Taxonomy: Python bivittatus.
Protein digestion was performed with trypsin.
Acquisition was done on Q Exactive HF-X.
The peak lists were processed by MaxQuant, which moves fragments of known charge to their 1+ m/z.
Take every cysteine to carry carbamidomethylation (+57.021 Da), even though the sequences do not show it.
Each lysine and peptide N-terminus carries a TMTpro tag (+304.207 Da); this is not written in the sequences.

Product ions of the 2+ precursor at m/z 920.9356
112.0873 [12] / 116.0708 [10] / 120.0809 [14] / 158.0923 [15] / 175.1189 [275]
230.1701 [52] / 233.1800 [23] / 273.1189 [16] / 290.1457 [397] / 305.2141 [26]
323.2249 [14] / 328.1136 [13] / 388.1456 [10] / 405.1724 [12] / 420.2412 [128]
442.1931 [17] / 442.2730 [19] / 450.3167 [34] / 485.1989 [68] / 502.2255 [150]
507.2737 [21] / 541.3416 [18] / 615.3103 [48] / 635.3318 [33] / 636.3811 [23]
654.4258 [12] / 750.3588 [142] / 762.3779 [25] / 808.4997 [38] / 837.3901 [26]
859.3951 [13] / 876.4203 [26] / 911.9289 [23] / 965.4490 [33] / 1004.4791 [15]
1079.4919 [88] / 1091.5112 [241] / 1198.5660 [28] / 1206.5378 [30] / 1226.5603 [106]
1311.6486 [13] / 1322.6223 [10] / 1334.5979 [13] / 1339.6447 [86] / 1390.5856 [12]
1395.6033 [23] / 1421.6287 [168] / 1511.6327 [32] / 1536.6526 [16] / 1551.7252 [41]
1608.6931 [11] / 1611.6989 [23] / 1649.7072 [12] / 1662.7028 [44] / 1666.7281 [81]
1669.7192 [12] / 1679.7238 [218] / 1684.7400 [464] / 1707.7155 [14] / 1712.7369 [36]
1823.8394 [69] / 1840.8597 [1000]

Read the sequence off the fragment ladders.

Precursor m/z 920.9356, charge 2+, neutral mass 1839.857 Da.

From a start of water plus a proton (19.018), the y ions read from the C-terminal end:
y1 175.1189: +156.1011 = R
y2 290.1457: +115.0268 = D
y3 405.1724: +115.0267 = D
y4 502.2255: +97.0531 = P
y5 615.3103: +113.0848 = L/I
y6 762.3779: +147.0676 = F
y7 876.4203: +114.0424 = N
y8 1004.4791: +128.0588 = Q
y9 1091.5112: +87.0321 = S
y10 1206.5378: +115.0266 = D
y11 1334.5979: +128.0601 = Q
y12 1421.6287: +87.0308 = S
Gap between the last y ion and the whole peptide (MH+): 419.24 = D with the terminal +304.21

Start at 1.007 (a proton) and follow the b series from the N-terminus:
b1 420.2412: +419.2339 = D with the terminal +304.21
b2 507.2737: +87.0325 = S
b3 635.3318: +128.0581 = Q
b4 750.3588: +115.0270 = D
b5 837.3901: +87.0313 = S
b6 965.4490: +128.0589 = Q
b7 1079.4919: +114.0429 = N
b8 1226.5603: +147.0684 = F
b9 1339.6447: +113.0844 = L/I
b11 1551.7252: +212.0805 = maybe D + P; order not shown
Interval from the last b ion to the full peptide (MH+ less H2O): 271.13 = maybe D + R; order not shown

It matches DSQDSQNFLPDDR, which is 1839.856 Da by calculation. The steps do not tell L from I, so the letters chosen there are not shown by the ladders.

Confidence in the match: 0.99
Peak annotations: y1 (175.12), y2 (290.15), y3 (405.17), y4 (502.23), y5 (615.31), y6 (762.38), y7 (876.42), y8 (1004.48), y9 (1091.51), y10 (1206.54), y11 (1334.60), y12 (1421.63), b1 (420.24), b2 (507.27), b3 (635.33), b4 (750.36), b5 (837.39), b6 (965.45), b7 (1079.49), b8 (1226.56), b9 (1339.64), b11 (1551.73), y1-NH3 (158.09), y2-NH3 (273.12), y3-NH3 (388.15), y4-NH3 (485.20), y7-NH3 (859.40), b9-NH3 (1322.62), a8 (1198.57), a9 (1311.65), prec-H2O(2+) (911.93), prec (1840.86), internal PDD (328.11), imm R-NH3 (112.09), imm F (120.08), intact tag (305.21)